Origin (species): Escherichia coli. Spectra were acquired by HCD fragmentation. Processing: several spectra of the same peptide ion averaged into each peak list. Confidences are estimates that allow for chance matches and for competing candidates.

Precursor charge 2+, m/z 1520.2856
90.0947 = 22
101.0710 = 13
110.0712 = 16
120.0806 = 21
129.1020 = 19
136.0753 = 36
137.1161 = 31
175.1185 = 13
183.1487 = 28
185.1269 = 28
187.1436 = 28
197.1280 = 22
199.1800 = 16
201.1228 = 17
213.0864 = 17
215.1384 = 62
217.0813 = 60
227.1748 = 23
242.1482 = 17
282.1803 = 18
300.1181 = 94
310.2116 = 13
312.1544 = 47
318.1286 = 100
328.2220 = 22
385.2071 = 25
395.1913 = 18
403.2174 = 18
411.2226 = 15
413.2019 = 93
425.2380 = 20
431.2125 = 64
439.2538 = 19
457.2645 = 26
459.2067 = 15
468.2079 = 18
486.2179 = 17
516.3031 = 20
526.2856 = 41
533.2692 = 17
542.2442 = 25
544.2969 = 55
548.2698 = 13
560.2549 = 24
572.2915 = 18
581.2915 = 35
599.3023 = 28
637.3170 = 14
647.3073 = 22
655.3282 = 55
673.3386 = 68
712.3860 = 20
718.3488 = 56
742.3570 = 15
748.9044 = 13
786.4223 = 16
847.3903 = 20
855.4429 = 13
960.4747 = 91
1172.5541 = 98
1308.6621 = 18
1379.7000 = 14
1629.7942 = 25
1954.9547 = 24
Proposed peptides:
#1 TDTLLEISVLPLDSYAK(+8)PDIEANYQGR(+10) - 99%
Theoretical neutral mass: 3038.5567 Da; Share of listed intensity explained: 72%; Species: Escherichia coli; Order taken from the database: T1-D2, S8-L10, P11-D13, S14-Y15, P18-D19, Y24-Q25
Fragment matches:
- b3, 318.1286
- y10, 1172.5541
- b3-18, 300.1181
- b4-18, 413.2019
- y8, 960.4747
- b6, 673.3386
- b4, 431.2125
- int(TL), 215.1384
- b2, 217.0813
- y6, 718.3488
- b5, 544.2969
- b6-18, 655.3282
- b5-18, 526.2856
- imm Y, 136.0753
- y1, 185.1269
- int(TL-28), 187.1436
- int(TLLE), 457.2645
- y14, 1629.7942
- y17, 1954.9547
- int(LL), 227.1748
- y5, 647.3073
- int(TLL), 328.2220
- int(TL-18), 197.1280
- a5, 516.3031
- y7, 847.3903
- int(LPLD), 439.2538
- a4, 403.2174
- y11, 1308.6621
- int(IS), 201.1228
- y4, 533.2692
- y2, 242.1482
- int(PD), 213.0864
- b7, 786.4223
- int(LL-28), 199.1800
- y12, 1379.7000
- int(VLP), 310.2116
- b8-18, 855.4429
- imm Q, 101.0710